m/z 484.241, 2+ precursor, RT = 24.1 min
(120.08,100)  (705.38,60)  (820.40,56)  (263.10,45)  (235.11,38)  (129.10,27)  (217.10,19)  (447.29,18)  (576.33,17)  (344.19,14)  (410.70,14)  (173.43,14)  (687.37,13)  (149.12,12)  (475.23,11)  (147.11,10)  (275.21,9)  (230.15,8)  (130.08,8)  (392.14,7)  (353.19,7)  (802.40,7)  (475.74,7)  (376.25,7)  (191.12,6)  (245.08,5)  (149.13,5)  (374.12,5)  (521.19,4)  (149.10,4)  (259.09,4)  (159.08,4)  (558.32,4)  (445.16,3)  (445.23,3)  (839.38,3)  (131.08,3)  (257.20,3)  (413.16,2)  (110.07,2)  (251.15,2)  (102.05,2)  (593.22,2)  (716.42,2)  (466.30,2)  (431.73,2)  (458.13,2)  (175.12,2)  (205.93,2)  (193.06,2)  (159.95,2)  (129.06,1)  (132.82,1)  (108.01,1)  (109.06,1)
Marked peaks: 102.05 = imm. E; 120.08 = imm. F; 129.10 = y1-H2O; 130.08 = y1-NH3; 147.11 = y1; 230.15 = TK internal; 235.11 = a2; 245.08 = DE internal; 257.20 = y2-H2O; 259.09 = EE internal; 263.10 = b2; 275.21 = y2; 344.19 = y6-H2O^2; 353.19 = y6^2; 374.12 = DEE internal; 376.25 = y3; 392.14 = b3; 410.70 = y7^2; 447.29 = y4; 475.23 = precursor-H2O^2; 521.19 = b4; 558.32 = y5-H2O; 576.33 = y5; 687.37 = y6-H2O; 705.38 = y6; 802.40 = y7-H2O; 820.40 = y7
Call: FDEEATKK (0.99)
Elemental formula: C42H66N10O16
Share of listed intensity explained: 82%
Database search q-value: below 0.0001
From protein: Small ribosomal subunit protein bS16 (rpsP, A0A3E2VH57)
Species: Enterocloster citroniae
Order not shown by the fragments: none

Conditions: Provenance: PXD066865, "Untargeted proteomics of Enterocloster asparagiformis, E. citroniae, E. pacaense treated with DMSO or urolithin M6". The sample: material: cell lysate; treatment: vehicle (DMSO); time: 4 h. Protein cleavage by trypsin. Data were collected on Orbitrap Fusion.